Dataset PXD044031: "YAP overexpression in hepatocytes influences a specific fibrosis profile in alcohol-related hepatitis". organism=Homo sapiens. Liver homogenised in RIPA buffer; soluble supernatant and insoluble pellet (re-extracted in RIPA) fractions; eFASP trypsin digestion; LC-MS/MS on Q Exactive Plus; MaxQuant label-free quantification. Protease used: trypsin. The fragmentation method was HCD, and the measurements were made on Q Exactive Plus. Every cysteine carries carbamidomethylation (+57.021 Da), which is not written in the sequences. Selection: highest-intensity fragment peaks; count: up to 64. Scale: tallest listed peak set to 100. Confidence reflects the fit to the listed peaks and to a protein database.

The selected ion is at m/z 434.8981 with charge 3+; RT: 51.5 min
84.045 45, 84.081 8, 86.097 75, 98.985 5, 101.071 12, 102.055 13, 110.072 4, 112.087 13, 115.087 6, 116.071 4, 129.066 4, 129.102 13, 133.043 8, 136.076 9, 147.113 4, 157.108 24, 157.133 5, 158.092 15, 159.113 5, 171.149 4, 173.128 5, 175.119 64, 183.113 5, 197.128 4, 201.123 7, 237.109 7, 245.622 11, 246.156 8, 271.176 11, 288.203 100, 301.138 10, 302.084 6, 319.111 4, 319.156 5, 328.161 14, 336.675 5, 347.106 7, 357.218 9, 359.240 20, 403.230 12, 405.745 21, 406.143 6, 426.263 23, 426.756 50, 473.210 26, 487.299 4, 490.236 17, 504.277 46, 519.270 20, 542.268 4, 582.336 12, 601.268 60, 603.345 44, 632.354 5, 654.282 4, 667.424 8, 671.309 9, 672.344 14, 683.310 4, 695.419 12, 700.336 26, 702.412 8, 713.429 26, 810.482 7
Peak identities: 175.119 -> y1 +R, 288.203 -> y2 +L, 403.230 -> y3 +D, 504.277 -> y4 +T, 603.345 -> y5 +V, 702.412 -> y6 +V, 473.210 -> b4, 237.109 -> b4 2+, 601.268 -> b5 +Q, 301.138 -> b5 2+, 700.336 -> b6 +V, 157.108 -> y1-H2O, 158.092 -> y1-NH3, 271.176 -> y2-NH3, 683.310 -> b6-NH3, 672.344 -> a6, 173.128 -> int VT-CO, 183.113 -> int VT-H2O, 201.123 -> int VT, 84.045 -> imm. Q-NH3, 86.097 -> imm. L/I, 101.071 -> imm. Q, 112.087 -> imm. R-NH3
Assignment: SRNDQVVTDLR
Confidence: high, 99%
Theoretical neutral mass: 1301.6688 Da; Precursor error: +2.8 ppm; Bond coverage: 7 of 10; Species: Homo sapiens; Precursor neutral mass: 1301.672 Da; Residues the ladder does not order: S1-D4